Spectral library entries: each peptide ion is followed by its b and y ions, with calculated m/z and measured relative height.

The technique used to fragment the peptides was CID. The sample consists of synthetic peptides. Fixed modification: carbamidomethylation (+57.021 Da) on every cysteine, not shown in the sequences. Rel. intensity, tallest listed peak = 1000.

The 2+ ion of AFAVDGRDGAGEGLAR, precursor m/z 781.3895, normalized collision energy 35
290.150 ... 30 (b3);
416.262 ... 180 (y4);
529.771 ... 1000 (y11²⁺);
545.304 ... 20 (y5);
587.284 ... 30 (y12²⁺);
602.326 ... 60 (y6);
636.818 ... 20 (y13²⁺);
672.337 ... 40 (y14²⁺);
673.363 ... 40 (y7);
717.368 ... 70 (b7);
730.384 ... 500 (y8);
745.871 ... 50 (y15²⁺);
832.395 ... 380 (b8);
845.411 ... 120 (y9);
889.416 ... 10 (b9);
960.453 ... 30 (b10);
1017.475 ... 30 (b11);
1146.517 ... 210 (b12);
1203.539 ... 20 (b13);
1316.623 ... 30 (b14);
1387.660 ... 90 (b15)

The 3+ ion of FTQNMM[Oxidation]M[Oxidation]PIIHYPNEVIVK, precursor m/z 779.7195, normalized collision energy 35
246.181 ... 20 (y2);
249.123 ... 20 (b2);
294.192 ... 20 (y5²⁺);
359.265 ... 50 (y3);
377.182 ... 30 (b3);
458.334 ... 40 (y4);
481.271 ... 10 (y8²⁺);
491.225 ... 40 (b4);
549.801 ... 120 (y9²⁺);
587.376 ... 20 (y5);
606.343 ... 80 (y10²⁺);
622.265 ... 110 (b5);
662.885 ... 40 (y11²⁺);
688.812 ... 50 (b11²⁺);
701.419 ... 40 (y6);
711.411 ... 260 (y12²⁺);
769.301 ... 60 (b6);
770.343 ... 500 (b12²⁺);
784.929 ... 100 (y13²⁺);
798.472 ... 120 (y7);
818.870 ... 20 (b13²⁺);
858.447 ... 870 (y14²⁺);
875.891 ... 20 (b14²⁺);
916.336 ... 60 (b7);
923.967 ... 440 (y15²⁺);
940.412 ... 50 (b15²⁺);
961.535 ... 90 (y8);
980.988 ... 1000 (y16²⁺);
989.947 ... 50 (b16²⁺);
1013.389 ... 40 (b8);
1045.018 ... 370 (y17²⁺);
1046.489 ... 60 (b17²⁺);
1096.023 ... 50 (b18²⁺);
1098.594 ... 80 (y9);
1126.473 ... 40 (b9);
1211.678 ... 50 (y10);
1239.557 ... 20 (b10)

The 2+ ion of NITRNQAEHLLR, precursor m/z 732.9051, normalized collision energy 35
228.134 ... 30 (b2);
288.203 ... 60 (y2);
329.182 ... 30 (b3);
364.196 ... 20 (b6²⁺);
401.287 ... 70 (y3);
433.746 ... 20 (y7²⁺);
485.283 ... 120 (b4);
490.767 ... 20 (y8²⁺);
532.765 ... 640 (b9²⁺);
538.346 ... 990 (y4);
568.818 ... 120 (y9²⁺);
589.307 ... 410 (b10²⁺);
599.326 ... 60 (b5);
619.342 ... 70 (y10²⁺);
645.849 ... 200 (b11²⁺);
667.389 ... 160 (y5);
675.884 ... 220 (y11²⁺);
727.385 ... 20 (b6);
738.426 ... 70 (y6);
798.422 ... 90 (b7);
866.484 ... 140 (y7);
927.464 ... 1000 (b8);
980.527 ... 340 (y8);
1064.523 ... 140 (b9);
1177.607 ... 120 (b10);
1290.691 ... 360 (b11)

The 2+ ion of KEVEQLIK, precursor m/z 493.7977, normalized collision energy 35
147.113 ... 50 (y1);
243.632 ... 40 (b4²⁺);
260.197 ... 990 (y2);
429.750 ... 150 (y7²⁺);
486.256 ... 50 (b4);
630.382 ... 10 (y5);
727.398 ... 1000 (b6);
729.451 ... 20 (y6);
840.483 ... 100 (b7);
858.493 ... 130 (y7)